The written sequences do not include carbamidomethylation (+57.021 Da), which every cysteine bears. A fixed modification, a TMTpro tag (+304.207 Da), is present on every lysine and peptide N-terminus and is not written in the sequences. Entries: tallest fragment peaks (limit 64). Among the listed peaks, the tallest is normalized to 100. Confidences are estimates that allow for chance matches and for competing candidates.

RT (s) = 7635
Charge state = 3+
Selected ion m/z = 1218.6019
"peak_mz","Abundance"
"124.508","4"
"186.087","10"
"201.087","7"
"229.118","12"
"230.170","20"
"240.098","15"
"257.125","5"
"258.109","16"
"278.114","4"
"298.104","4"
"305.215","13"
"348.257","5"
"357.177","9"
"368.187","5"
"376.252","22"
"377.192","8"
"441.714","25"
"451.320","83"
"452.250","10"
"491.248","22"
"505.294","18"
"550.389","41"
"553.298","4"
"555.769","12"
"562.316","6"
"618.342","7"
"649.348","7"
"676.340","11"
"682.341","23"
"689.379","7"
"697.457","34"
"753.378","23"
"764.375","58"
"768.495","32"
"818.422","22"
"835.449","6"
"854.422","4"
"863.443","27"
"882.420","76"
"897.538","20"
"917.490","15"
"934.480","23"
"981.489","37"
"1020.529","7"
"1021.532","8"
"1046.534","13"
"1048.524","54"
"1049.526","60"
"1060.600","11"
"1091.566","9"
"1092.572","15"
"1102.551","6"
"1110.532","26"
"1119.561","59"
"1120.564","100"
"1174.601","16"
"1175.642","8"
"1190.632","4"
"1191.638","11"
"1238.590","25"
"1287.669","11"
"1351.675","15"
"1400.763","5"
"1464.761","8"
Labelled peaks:
y1 +K: 451.320
y2 +V: 550.389
y3 +F: 697.457
y4 +A: 768.495
y5 +E: 897.538
y6 +Y: 1060.600
b1 +M(+15.99): 452.250
b2 +T: 553.298
b3 +E: 682.341
b4 +A: 753.378
b5 +E: 882.420
b6 +V: 981.489
b7 +E: 1110.532
b8 +Q: 1238.590
b9 +L: 1351.675
b10 +L: 1464.761
b3-CH4SO: 618.342
b4-CH4SO: 689.379
b5-CH4SO: 818.422
b6-CH4SO: 917.490
b7-CH4SO: 1046.534
b9-CH4SO: 1287.669
b10-CH4SO: 1400.763
a5: 854.422
internal AGQ: 257.125
internal VEQ: 357.177
intact tag: 305.215
Interpretation: M(+15.99)TEAEVEQLLAGQEDANGCINYEAFVK
ID confidence: 0.99
Molecular formula: C145[13C]14H251N35[15N]4O54S2
Monoisotopic mass: 3652.7886 Da
Error: -1.3 ppm
Bonds covered: 16 of 26
From protein: Myosin light chain 4 (MYL4, P12829)
Residues: 166-192
Species: Homo sapiens
Precursor neutral mass: 3652.784 Da

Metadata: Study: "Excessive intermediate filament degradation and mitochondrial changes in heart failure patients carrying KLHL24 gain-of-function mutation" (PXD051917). Sample species: Homo sapiens. Peptides were produced with trypsin as the protease. Mass spectrometer: Orbitrap Exploris 480. Fragmentation method: HCD.